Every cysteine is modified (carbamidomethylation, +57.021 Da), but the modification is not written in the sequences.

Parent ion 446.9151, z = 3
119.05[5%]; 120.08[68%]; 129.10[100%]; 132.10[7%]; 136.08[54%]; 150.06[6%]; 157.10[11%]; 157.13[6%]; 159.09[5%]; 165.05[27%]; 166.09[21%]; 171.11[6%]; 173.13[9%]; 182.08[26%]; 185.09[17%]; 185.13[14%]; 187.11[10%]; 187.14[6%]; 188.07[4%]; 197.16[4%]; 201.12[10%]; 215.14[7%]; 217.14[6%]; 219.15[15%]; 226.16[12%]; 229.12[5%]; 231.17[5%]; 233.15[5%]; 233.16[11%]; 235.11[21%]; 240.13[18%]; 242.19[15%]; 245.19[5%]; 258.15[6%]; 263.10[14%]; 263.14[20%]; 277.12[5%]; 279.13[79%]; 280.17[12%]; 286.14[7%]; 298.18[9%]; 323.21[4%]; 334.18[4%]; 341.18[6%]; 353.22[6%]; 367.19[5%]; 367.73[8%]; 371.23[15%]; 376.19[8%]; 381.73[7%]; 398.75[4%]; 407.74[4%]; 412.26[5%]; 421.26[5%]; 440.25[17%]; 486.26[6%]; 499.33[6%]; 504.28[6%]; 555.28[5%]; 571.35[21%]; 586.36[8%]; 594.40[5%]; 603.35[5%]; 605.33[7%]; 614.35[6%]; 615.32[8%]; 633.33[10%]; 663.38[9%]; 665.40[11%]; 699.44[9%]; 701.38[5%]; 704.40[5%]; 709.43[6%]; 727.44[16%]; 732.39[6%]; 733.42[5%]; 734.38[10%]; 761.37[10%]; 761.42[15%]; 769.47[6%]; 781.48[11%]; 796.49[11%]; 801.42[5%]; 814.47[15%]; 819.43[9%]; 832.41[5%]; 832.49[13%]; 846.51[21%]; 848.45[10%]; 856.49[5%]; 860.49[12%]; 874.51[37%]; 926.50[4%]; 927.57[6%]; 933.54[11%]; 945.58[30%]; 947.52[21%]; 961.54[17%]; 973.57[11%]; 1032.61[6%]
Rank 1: IKEKIDFVSPY
Conf.: 98%
Formula: C64H99N13O18; Theoretical neutral mass: 1337.7231 Da; Backbone bonds with an ion: 8 of 10; Source protein: Mitochondrial Ribosomal Protein, Small (mrps-30, O61818); Order not shown by the fragments: I1-K2, I5-D6
Peak identities:
- 182.08: y1
- 279.13: y2
- 242.19: b2
- 371.23: b3
- 499.33: b4
- 727.44: b6
- 874.51: b7
- 973.57: b8
- 353.22: b3-H2O
- 594.40: b5-H2O
- 709.43: b6-H2O
- 856.49: b7-H2O
- 699.44: a6
- 846.51: a7
- 945.58: a8
- 334.18: int FVS
- 376.19: int IDF
- 486.26: int EKID
- 504.28: int KIDF
- 120.08: imm F
- 136.08: imm Y

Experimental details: Taxon: Caenorhabditis elegans. Conditions of this sample: strain: syp-4::ha(ie29); gfp::cosa-1(meIs8); genotype: HA-tagged SYP-4, GFP-tagged COSA-1; material: meiotic nuclei from germline; time: young adult (48 hours after L1); medium: peptone-enriched nematode growth medium with E. coli OP50; treatment: bait: anti-HA antibody (SYP-4::HA); extract: anti-HA immunoprecipitation, in-gel digestion. The peptides come from proteins digested with chymotrypsin.